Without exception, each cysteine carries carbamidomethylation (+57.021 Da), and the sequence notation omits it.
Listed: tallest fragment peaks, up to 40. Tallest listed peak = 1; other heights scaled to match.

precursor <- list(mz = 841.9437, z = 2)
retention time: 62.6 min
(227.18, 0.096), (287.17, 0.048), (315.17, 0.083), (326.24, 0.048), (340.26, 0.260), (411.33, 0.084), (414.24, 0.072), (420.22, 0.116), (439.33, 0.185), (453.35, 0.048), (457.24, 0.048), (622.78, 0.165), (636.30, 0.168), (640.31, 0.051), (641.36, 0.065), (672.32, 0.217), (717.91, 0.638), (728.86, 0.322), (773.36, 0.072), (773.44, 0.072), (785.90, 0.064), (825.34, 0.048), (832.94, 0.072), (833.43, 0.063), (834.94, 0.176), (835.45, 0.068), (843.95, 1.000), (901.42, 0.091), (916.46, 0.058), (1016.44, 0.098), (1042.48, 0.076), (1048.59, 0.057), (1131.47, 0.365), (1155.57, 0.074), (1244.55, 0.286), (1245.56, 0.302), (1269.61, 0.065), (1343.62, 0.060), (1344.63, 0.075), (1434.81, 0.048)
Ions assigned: {"420.22": "y3 +WSK", "636.30": "y5 +TD", "773.36": "y6 +H", "901.42": "y7 +Q", "1016.44": "y8 +D", "1131.47": "y9 +D", "1244.55": "y10 +I", "622.78": "y10++", "1343.62": "y11 +V", "672.32": "y11++", "728.86": "y12++ +L", "227.18": "b2 +LL", "340.26": "b3 +L", "439.33": "b4 +V", "411.33": "a4", "832.94": "prec-H2O++", "833.43": "prec-NH3++", "326.24": "internal LLV", "1245.56": "y10 isotope", "1344.63": "y11 isotope"}
Likeliest peptide: LLLVIDDQHTDWSK
Confidence: 0.99
Calculated monoisotopic mass: 1681.8675 Da; Precursor error: +3.2 ppm; Cleavages seen: 9 of 13; Precursor neutral mass: 1681.873 Da; Residues whose order the peaks leave open: T10-D11, W12-K14

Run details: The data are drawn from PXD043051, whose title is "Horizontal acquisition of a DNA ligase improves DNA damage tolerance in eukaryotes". Material from Adineta vaga was analysed. Experimental condition: material: whole animal soluble protein extract. The digest was prepared with trypsin. The experiment used timsTOF Pro as its mass spectrometer.